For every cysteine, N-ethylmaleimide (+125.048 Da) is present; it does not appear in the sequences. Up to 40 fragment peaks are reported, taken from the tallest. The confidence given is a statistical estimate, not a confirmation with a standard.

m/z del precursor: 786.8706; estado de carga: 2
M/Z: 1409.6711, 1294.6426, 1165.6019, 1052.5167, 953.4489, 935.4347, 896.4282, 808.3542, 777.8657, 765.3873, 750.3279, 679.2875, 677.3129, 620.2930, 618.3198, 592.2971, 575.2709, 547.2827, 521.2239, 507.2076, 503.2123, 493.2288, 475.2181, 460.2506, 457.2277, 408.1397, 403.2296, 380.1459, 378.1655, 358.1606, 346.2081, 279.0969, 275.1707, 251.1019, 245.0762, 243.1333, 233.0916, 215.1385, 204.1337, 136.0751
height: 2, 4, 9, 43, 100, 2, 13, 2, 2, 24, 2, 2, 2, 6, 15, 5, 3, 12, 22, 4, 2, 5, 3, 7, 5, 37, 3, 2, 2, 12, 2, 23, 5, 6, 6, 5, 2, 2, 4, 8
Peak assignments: 204.13 [y2 +GK], 275.17 [y3 +A], 346.21 [y4 +A], 403.23 [y5 +G], 460.25 [y6 +G], 547.28 [y7 +S], 618.32 [y8 +A], 765.39 [y9 +F], 896.43 [y10 +M], 953.45 [y11 +G], 1052.52 [y12 +V], 1165.60 [y13 +L], 1294.64 [y14 +E], 1409.67 [y15 +D], 279.10 [b2 +YD], 408.14 [b3 +E], 521.22 [b4 +L], 620.29 [b5 +V], 677.31 [b6 +G], 808.35 [b7 +M], 935.43 [y11-H2O], 503.21 [b4-H2O], 251.10 [a2], 380.15 [a3], 493.23 [a4], 592.30 [a5], 777.87 [precursor-H2O(2+)], 215.14 [internal-EL-CO], 243.13 [internal-EL], 245.08 [internal-DE], 358.16 [internal-DEL], 457.23 [internal-DELV], 136.08 [imm Y]
Leading candidate: YDELVGMFASGGAAGK [0.99]
PTMs: none; Chemical formula: C69H105N17O23S; Calculated monoisotopic mass: 1571.7290 Da; Error: -1.5 ppm; Matched intensity: 96%; Bond coverage: 14 of 15; Precursor neutral mass: 1571.727 Da

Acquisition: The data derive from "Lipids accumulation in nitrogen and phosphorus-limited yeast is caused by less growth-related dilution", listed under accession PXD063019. Organisms in this study: Yarrowia lipolytica and Rhodotorula toruloides. Experimental condition: strain: IFO0880; material: cells; method: label-free data-dependent acquisition, Orbitrap Fusion Lumos. Protease for the digest: trypsin. Spectra were acquired by HCD fragmentation.